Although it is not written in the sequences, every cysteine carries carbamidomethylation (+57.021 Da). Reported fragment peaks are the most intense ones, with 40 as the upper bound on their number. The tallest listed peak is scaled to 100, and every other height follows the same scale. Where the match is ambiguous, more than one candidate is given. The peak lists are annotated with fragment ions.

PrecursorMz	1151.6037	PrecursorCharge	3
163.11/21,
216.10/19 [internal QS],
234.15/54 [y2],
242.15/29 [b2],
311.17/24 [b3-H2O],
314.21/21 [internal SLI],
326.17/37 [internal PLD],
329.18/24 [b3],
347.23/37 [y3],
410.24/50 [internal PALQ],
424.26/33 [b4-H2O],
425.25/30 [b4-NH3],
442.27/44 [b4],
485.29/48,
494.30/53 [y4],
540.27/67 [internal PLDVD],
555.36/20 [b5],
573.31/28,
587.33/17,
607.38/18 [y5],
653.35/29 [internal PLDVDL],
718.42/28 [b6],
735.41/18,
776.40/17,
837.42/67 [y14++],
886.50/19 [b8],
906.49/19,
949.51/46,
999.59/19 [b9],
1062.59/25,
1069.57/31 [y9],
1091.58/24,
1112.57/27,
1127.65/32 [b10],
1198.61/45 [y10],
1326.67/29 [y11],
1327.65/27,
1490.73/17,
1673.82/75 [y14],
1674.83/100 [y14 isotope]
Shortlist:
1) IQSLIYPALQPLDVDLPSYQENSNFLFLSK: 99%
Modifications: none; Formula: C161H246N36O48; Precursor error: -0.7 ppm; Bond coverage: 16 of 29; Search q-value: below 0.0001; Organism: Homo sapiens

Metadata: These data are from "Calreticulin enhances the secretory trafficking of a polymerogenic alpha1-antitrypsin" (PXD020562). Sample origin: Homo sapiens. The sample: strain: Huh7.5; material: hepatoma cells; treatment: transfected with eYFP-ATZ; extract: GFP-Trap pull-down of eYFP-ATZ. Proteins were cut into peptides with trypsin. The experiment used HCD for fragmentation.